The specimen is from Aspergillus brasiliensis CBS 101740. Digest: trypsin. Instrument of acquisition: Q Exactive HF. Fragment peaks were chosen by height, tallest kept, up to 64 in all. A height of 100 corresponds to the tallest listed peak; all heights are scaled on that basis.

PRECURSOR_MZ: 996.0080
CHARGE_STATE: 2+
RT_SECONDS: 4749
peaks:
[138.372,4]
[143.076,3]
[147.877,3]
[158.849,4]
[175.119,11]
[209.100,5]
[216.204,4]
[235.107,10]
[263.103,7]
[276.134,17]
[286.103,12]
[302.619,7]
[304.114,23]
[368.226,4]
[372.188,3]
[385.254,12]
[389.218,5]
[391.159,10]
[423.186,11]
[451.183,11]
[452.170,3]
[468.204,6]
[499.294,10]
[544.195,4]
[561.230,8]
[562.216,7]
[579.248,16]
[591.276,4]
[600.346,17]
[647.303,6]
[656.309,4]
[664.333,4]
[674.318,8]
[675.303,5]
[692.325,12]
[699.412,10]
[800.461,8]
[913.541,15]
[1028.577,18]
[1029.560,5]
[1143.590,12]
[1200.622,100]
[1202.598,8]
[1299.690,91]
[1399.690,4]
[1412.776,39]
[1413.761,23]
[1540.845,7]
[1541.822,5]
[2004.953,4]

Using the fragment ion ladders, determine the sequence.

Given a precursor m/z of 996.0080 and a charge of 2+, the neutral mass equals 1990.001 Da.

Take water plus a proton (19.018) as the start and read the y series from the C-terminus:
y1 175.119: +156.101 = R
y3 385.254: +210.135 = a gap, perhaps L/I + P
y4 499.294: +114.040 = N
y5 600.346: +101.052 = T
y6 699.412: +99.066 = V
y7 800.461: +101.049 = T
y8 913.541: +113.080 = L/I
y9 1028.577: +115.036 = D
y10 1143.590: +115.013 = D
y11 1200.622: +57.032 = G
y12 1299.690: +99.068 = V
y13 1412.776: +113.086 = L/I
y14 1540.845: +128.069 = Q
Final y -> MH+: 450.16 = unidentified residues

b series, N-terminal end first, starting from the mass of a proton (1.007):
b(n) 304.114: +303.107 = unidentified residues
b(n) 451.183: +147.069 = F
b(n) 579.248: +128.065 = Q
b(n) 692.325: +113.077 = L/I

Together the steps give {303.107}FQLVGDDLTVTN{210.135}R, with each open stretch written as its mass. I and L are not distinguished.

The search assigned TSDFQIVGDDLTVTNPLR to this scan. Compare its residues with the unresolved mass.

TSD accounts for the 303.107 gap (calc. 303.107).
PL accounts for the 210.135 gap (calc. 210.137).
Calculated mass 1990.001 Da; observed 1990.001 Da.

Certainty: 99%
Peak assignments: y1 at 175.119, int. DF-CO at 235.107, int. DF at 263.103, int. FQ at 276.134, b3-H2O at 286.103, b3 at 304.114, y3-NH3 at 368.226, y3 at 385.254, int. FQI at 389.218, int. DFQ at 391.159, a4 at 423.186, b4 at 451.183, y4 at 499.294, b5-H2O at 561.230, b5-NH3 at 562.216, b5 at 579.248, y5 at 600.346, a6 at 664.333, b6-H2O at 674.318, b6-NH3 at 675.303, b6 at 692.325, y6 at 699.412, y7 at 800.461, y8 at 913.541, y9 at 1028.577, y10 at 1143.590, y11 at 1200.622, y12 at 1299.690, y13 at 1412.776, y14 at 1540.845